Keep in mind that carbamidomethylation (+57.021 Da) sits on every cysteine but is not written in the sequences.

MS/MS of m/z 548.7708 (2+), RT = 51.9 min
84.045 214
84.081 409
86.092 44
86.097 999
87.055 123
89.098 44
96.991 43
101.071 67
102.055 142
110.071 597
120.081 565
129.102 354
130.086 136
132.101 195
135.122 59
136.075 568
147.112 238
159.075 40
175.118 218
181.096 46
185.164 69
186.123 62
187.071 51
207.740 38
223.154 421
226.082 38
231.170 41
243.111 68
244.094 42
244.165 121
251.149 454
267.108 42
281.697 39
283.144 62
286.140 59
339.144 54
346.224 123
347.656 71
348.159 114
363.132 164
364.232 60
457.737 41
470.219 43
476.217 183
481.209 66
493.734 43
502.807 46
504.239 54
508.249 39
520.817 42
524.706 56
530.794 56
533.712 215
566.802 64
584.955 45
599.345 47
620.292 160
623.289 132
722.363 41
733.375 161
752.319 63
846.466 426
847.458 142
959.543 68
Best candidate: SM[+15.9949]QLFENVI (confident, 99%)
Mods: oxidation on M2; Molecular formula: C48H77N11O16S; Monoisotopic mass: 1095.5270 Da; Bonds covered: 6 of 8; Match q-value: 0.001; Residues whose order the peaks leave open: S1-Q3
Peak assignments:
86.097 immonium L/I
120.081 immonium F
84.045 immonium E-H2O
132.101 y1
476.217 b4
363.132 b3
102.055 immonium E
623.289 b5
87.055 immonium N
101.071 immonium Q
752.319 b6
231.170 y2

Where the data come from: Derived from Mus musculus. Recorded for this sample: medium: heavy lysine (13C6-lysine) diet. The proteins had been digested by trypsin. Spectra were acquired by HCD fragmentation; the instrument was Q Exactive.